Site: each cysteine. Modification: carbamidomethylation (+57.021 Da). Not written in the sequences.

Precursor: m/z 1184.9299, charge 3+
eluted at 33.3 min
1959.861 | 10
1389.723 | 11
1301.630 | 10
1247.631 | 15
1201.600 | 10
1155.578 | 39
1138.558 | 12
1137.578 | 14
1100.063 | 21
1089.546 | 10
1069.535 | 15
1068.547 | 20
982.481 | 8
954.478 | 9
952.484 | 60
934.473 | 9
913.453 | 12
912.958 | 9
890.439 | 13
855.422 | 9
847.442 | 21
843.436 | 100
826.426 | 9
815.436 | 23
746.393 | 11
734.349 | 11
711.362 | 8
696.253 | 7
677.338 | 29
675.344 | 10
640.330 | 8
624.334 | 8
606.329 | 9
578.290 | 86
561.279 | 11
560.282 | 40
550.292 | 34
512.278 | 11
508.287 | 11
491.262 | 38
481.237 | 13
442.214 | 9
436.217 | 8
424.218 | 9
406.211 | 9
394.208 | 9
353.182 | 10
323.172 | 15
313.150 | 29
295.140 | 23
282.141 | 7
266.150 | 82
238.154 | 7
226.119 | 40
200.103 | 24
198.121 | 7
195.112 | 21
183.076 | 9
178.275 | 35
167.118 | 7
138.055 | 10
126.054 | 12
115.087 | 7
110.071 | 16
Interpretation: AQPPAPQSPPAPQSPPAGTLSGLSQTHPSQQHVGLS
Conf.: 60%
Assigned peaks:
512.278 → y5
640.330 → y6
855.422 → y8
952.484 → y9
1089.546 → y10
1100.063 → y22 2+
200.103 → b2
394.208 → b4
934.473 → y9-H2O
1301.630 → y12-NH3
1247.631 → y25-NH3 2+
183.076 → b2-NH3
954.478 → b10-NH3
110.071 → H immonium

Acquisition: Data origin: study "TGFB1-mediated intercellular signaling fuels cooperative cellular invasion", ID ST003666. Origin (species): Homo sapiens. Experimental condition: material: conditioned medium; strain: follower subpopulation. enzyme=trypsin. MS instrument: Thermo Orbitrap Fusion Lumos Tribrid | fragmentation: HCD.